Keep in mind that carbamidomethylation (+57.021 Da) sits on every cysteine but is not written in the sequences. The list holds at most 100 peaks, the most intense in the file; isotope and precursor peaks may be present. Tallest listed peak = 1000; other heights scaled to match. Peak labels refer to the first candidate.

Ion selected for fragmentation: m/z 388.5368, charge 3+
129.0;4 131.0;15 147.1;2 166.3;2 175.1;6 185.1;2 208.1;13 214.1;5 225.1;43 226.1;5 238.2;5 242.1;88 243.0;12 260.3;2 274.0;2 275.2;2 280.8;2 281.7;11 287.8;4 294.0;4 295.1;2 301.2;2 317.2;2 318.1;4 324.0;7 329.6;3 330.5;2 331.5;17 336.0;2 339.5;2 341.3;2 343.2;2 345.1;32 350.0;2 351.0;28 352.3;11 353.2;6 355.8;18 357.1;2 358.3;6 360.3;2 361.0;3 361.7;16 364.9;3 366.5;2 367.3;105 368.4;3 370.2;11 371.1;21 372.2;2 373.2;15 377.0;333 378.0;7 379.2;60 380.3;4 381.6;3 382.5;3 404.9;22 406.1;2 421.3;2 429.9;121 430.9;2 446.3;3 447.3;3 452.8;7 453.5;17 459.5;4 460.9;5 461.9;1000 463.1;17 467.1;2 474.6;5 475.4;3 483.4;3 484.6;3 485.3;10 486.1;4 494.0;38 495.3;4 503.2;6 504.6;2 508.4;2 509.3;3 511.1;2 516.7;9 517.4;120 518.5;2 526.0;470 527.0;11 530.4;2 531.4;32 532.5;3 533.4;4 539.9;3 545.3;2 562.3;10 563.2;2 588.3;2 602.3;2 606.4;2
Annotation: 404.9 y7 2+, 461.9 y8 2+ +N, 526.0 y9 2+ +Q, 351.0 y9 3+, 242.1 b2 +IQ, 371.1 y3-NH3, 225.1 b2-NH3, 372.2 y3-NH3 iso1
Potential peptides: {"IQNM[Oxidation]VSSGRR": "99%"}
Mods: oxidation on M4
Precursor mass error: +0.8 ppm
Explained intensity: 57%
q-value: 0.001
Source protein: Monofunctional C1-tetrahydrofolate synthase, mitochondrial (Mthfd1l, Q3V3R1)
Species: Mus musculus
Residues the ladder does not order: M4-R10

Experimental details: The sample was obtained from Mus musculus. Conditions of this sample: strain: Neuro2A; material: cells; extract: anti-FLAG immunoprecipitate, SDS-PAGE. Proteolysis: trypsin. Acquired on LTQ Orbitrap. Fragments were measured at unit resolution, so match them within 0.5 m/z.